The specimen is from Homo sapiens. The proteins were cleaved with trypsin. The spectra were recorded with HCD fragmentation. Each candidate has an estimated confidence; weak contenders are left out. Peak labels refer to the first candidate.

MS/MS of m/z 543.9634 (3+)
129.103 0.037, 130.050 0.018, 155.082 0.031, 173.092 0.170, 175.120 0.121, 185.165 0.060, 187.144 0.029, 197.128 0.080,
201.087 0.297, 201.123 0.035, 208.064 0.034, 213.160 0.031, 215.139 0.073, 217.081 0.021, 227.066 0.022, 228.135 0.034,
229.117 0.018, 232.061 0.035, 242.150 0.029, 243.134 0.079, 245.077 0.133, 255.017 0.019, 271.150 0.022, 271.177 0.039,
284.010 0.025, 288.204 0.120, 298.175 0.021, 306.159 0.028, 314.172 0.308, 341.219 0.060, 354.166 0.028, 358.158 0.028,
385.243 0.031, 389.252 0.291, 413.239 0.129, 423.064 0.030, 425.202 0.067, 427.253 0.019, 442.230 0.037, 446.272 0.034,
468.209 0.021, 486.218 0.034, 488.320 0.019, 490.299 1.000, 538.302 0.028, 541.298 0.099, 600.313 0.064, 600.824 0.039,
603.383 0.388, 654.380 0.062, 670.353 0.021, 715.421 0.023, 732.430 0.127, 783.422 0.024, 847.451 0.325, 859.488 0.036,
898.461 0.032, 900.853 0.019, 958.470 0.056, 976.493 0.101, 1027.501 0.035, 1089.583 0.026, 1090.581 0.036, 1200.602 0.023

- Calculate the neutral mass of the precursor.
  From (m/z − 1.00728) × 3 we get 1628.868 Da.

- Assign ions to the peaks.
  175.120: y1 +R; 288.204: y2 +L; 389.252: y3 +T; 490.299: y4 +T; 603.383: y5 +I; 732.430: y6 +E; 847.451: y7 +D; 976.493: y8 +E; 1089.583: y9 +L; 201.087: b2 +AE; 314.172: b3 +L; 413.239: b4 +V; 541.298: b5 +Q; 654.380: b6 +L; 783.422: b7 +E; 898.461: b8 +D; 1027.501: b9 +E; 271.177: y2-NH3; 1200.602: y10-NH3; 600.313: y10-H2O^2; 173.092: a2; 385.243: a4; 185.165: int(LV-CO); 187.144: int(IT-CO); 197.128: int(IT-H2O); 213.160: int(LV); 215.139: int(IT); 217.081: int(ED-CO); 227.066: int(ED-H2O); 228.135: int(VQ); 242.150: int(QL); 243.134: int(EL); 245.077: int(ED); 341.219: int(LVQ); 486.218: int(QLED)

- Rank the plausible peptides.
  AELVQLEDEITTLR (very strong, 99%)

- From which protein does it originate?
  Tumor protein D53 (TPD52L1, Q16890), residues 41 to 54.

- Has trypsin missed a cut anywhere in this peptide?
  The peptide contains none.

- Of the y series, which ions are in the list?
  y1, y2, y3, y4, y5, y6, y7, y8 and y9.

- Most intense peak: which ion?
  The identity of the m/z 490.299 peak is y4: the last 4 residues (TTLR), charge 1+.